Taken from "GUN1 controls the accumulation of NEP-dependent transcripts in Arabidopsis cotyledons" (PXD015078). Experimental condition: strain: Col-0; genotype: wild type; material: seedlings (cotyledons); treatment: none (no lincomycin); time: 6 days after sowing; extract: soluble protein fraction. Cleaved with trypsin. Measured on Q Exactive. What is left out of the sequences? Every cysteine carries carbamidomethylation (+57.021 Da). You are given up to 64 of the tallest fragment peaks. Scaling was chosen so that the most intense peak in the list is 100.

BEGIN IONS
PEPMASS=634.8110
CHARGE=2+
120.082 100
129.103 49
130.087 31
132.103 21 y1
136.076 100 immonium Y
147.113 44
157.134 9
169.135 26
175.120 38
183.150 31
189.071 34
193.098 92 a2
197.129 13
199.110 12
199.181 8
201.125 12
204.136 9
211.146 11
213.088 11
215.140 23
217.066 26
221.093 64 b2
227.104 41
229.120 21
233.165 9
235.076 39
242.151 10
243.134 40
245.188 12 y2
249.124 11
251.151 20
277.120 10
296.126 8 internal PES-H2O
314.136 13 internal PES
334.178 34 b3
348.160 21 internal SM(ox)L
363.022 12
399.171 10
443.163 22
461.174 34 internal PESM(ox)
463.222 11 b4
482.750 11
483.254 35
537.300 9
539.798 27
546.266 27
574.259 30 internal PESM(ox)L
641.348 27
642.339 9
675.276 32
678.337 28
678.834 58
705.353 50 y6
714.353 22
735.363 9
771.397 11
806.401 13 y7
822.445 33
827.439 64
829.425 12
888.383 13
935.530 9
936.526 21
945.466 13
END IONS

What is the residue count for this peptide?
Residue count: 11.

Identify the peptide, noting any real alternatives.
GYIETPESM(ox)LL (prob. 99%)

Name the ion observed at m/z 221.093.
Ion b2 is the peak at m/z 221.093: the first 2 residues (GY), charge 1+.

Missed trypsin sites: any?
Count: 0.